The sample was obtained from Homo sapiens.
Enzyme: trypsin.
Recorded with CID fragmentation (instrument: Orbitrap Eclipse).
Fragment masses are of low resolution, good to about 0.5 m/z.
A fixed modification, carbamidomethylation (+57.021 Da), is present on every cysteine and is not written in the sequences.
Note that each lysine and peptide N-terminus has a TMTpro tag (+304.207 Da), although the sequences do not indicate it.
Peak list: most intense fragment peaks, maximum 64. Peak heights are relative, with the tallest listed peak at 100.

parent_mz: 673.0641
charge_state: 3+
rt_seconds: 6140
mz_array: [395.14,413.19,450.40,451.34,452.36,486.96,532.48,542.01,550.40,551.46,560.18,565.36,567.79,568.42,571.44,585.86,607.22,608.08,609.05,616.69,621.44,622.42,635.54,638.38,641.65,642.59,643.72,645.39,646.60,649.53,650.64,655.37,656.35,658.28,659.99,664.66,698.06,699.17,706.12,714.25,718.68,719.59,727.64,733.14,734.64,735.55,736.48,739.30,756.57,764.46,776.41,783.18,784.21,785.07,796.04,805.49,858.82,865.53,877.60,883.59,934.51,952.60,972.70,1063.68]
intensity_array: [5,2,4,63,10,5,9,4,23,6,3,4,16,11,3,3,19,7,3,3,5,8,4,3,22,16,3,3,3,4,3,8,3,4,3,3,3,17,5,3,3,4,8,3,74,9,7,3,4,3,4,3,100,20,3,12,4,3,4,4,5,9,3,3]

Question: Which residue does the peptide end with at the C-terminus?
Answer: The residue is lysine (K).

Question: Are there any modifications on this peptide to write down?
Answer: None to report.

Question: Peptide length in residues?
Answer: Its length is 12 residues.

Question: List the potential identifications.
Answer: {"AFIQLWAFDAVK": "99%"}

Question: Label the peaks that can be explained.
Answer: 451.34 y1, 550.40 y2, 621.44 y3, 883.59 y5, 764.46 b4, 877.60 b5, 1063.68 b6, 567.79 b7++, 641.65 b8++, 699.17 b9++, 734.64 b10++, 784.21 b11++, 865.53 y5-H2O, 532.48 b6++ or y2-H2O, 452.36 y1 isotope, 551.46 y2 isotope

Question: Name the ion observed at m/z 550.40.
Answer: Ion y2 is the peak at m/z 550.40: the last 2 residues (VK), charge 1+.

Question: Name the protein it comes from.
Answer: Protein AMBP (AMBP, P02760), residues 298 to 309.

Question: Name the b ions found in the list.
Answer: b4, b5, b6, b7, b8, b9, b10 and b11.